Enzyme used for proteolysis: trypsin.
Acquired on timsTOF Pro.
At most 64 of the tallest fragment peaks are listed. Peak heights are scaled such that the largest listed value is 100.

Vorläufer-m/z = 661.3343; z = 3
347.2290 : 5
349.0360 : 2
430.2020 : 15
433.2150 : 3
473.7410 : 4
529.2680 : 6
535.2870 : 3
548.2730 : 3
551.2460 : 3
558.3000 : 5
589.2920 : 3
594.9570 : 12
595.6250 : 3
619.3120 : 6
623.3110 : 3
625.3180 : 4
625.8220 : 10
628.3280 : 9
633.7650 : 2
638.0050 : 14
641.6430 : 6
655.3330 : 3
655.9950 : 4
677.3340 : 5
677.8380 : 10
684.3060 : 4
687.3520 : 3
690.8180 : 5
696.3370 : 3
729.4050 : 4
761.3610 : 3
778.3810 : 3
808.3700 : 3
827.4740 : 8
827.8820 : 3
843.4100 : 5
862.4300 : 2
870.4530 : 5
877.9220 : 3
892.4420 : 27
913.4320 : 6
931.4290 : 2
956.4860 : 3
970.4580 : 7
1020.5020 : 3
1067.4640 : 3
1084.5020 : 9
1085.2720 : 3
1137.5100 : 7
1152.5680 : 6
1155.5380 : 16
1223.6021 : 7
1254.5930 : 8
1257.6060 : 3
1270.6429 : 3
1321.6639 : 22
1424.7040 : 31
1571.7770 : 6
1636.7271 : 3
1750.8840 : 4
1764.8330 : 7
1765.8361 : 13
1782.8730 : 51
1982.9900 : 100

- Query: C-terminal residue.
  The residue is lysine (K).

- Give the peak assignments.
  1782.8730 y17, 1424.7040 y14, 1155.5380 y11, 1765.8361 y17-NH3, 594.9570 y17³⁺, 1084.5020 y10, 827.4740 b8, 1254.5930 y12, 1764.8330 y17-H2O, 1137.5100 y11-H2O, 970.4580 y9, 1571.7770 y15, 913.4320 y8, 558.3000 b5, 347.2290 y3, 843.4100 y16²⁺, 677.3340 y13²⁺, 696.3370 y6-NH3, 535.2870 b11²⁺, 1067.4640 y10-NH3, 655.3330 p-H2O³⁺

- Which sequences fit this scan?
  AKPNFAVVANGAEHNDLSK
Match confidence: 99%